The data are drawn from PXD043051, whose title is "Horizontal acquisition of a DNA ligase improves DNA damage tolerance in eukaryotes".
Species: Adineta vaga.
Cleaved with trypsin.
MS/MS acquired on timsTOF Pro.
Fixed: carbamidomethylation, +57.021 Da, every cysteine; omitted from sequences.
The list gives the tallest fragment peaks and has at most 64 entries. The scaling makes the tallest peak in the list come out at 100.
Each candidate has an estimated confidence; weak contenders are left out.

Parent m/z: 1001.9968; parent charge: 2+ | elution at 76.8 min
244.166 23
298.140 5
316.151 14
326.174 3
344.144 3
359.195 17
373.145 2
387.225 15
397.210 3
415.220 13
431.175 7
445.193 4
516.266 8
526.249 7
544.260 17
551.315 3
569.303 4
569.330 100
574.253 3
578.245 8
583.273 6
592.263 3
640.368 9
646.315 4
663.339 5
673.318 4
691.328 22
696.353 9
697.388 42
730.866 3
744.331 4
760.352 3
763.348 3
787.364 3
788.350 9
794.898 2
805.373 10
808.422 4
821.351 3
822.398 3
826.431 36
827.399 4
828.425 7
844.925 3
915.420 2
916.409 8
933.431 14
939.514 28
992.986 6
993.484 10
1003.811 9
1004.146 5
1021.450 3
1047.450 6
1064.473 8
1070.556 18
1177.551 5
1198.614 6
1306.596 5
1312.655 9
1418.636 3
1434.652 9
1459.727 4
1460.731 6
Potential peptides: unknown
Precursor neutral mass: 2001.979 Da